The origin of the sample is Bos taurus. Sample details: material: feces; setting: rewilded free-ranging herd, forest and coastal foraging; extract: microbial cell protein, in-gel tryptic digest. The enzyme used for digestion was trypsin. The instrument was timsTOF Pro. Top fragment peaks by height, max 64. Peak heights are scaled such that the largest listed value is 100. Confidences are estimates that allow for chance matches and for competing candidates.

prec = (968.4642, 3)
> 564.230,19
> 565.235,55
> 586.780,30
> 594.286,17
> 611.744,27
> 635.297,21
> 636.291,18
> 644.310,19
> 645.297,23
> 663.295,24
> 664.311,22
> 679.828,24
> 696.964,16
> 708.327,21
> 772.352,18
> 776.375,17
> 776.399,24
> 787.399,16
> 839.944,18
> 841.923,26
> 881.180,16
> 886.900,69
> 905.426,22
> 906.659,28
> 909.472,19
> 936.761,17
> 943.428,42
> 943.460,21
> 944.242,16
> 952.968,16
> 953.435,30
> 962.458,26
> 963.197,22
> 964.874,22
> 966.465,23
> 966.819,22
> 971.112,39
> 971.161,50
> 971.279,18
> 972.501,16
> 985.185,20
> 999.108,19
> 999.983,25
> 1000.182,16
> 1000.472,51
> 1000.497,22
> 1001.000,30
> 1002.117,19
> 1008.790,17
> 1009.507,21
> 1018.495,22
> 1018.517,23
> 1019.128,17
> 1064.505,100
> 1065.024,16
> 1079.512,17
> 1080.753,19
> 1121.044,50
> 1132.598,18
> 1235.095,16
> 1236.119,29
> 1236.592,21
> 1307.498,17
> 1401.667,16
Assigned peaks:
y10(2+) 586.780
y11(2+) 644.310
y12(2+) 679.828
y13(2+) 708.327
y15(2+) 772.352
y17(2+) 886.900
y18(2+) 943.428
y19(2+) 999.983
y20(2+) 1064.505
y21(2+) 1121.044
y23(2+) 1235.095
b5 564.230
b6 663.295
b7 776.375
b8 905.426
b9 1018.517
y11-18(2+) 635.297
b6-18 645.297
b9-18 1000.497
precursor-18(3+) 962.458
Candidate: FGETEVLELLDNGAGADSFKNDGVYSR
Match probability: 0.90
Modifications: none | Mass error: +3.0 ppm | Intensity explained: 38% | From protein: Calcium-activated chloride channel regulator 1 (CLCA4, Q3SYU0) | Protein's organism: Bos taurus | Precursor neutral mass: 2902.371 Da